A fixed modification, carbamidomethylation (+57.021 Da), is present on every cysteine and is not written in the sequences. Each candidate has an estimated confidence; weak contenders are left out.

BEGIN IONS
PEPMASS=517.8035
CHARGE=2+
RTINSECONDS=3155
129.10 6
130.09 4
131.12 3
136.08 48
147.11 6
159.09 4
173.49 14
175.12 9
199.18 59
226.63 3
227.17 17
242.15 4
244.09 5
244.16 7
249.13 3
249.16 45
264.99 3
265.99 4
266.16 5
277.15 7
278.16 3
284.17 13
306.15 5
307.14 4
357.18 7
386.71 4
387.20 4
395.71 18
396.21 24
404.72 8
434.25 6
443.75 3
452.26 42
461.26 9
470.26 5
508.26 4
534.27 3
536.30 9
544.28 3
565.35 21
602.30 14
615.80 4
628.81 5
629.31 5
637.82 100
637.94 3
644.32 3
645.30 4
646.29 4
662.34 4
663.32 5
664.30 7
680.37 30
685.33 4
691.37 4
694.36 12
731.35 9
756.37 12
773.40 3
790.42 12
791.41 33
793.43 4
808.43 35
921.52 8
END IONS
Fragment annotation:
129.10 y1-H2O
130.09 y1-NH3
147.11 y1
199.18 a2
226.63 y4++
227.17 b2
242.15 int LQ
244.09 int QD
266.16 y2-H2O
284.17 y2
306.15 int PAH
357.18 int LQD
395.71 y7-H2O++
396.21 y7-NH3++
404.72 y7++
434.25 y4-H2O
452.26 y4
461.26 y8++
470.26 b4
565.35 y5
680.37 y6
790.42 y7-H2O
791.41 y7-NH3
808.43 y7
921.52 y8
Potential peptides:
#1 LLQDLPAHK - 99%
Molecular formula: C47H79N13O13; Calculated monoisotopic mass: 1033.5920 Da; Error: +0.4 ppm; Explained intensity: 50%; Cleavages seen: 7 of 8; Measured neutral mass: 1033.592 Da; Stretches of unproven order: P6-A7

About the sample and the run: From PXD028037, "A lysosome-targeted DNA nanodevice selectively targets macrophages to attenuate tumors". This sample is of Mus musculus origin. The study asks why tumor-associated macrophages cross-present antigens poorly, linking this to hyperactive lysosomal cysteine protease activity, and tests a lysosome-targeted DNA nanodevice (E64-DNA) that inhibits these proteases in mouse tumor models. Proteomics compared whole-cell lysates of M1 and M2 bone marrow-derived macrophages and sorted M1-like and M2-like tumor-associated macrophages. Cells lysed in 4% sodium deoxycholate, reduced with DTT, alkylated with iodoacetamide, trypsin digested overnight, SDC removed by TFA precipitation, desalted on Oasis HLB µElution plate; LC-MS/MS on Orbitrap Fusion Lumos. The sample was digested using trypsin. Fragment spectra were generated by HCD and measured on Orbitrap Fusion Lumos.